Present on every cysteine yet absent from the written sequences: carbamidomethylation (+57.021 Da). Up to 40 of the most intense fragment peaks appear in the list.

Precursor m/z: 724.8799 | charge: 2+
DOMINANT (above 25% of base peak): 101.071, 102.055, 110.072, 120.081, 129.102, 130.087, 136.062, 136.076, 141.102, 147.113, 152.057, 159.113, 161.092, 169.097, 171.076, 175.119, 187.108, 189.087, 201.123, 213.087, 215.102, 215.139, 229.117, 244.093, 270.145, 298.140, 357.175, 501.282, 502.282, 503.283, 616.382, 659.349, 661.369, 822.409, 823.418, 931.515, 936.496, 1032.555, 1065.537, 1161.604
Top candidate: TSVETTDVIQEVK, almost certain, 99%
Modified residues: none
Molecular formula: C61H105N15O25
Calculated mass: 1447.7406 Da
Error: +3.2 ppm
Matched intensity: 35%
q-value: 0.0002
Source protein: Endoplasmic reticulum-Golgi intermediate compartment protein 3 (ergi-3, Q93878)
Residues: 130-142
Protein's organism: Caenorhabditis elegans
Measured neutral mass: 1447.745 Da
Peaks accounted for: 147.113 is y1, 503.283 is y4, 931.515 is y8, 1032.555 is y9, 1161.604 is y10, 189.087 is b2, 129.102 is y1-H2O, 130.087 is y1-NH3, 171.076 is b2-H2O, 270.145 is b3-H2O, 161.092 is a2, 357.175 is internal QEV, 101.071 is immonium Q, 102.055 is immonium E

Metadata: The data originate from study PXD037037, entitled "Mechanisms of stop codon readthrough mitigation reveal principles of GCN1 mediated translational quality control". Species listed for the study: Caenorhabditis elegans and Homo sapiens. Proteins were subjected to digestion with trypsin. Fragmentation: HCD; instrument: Q Exactive HF.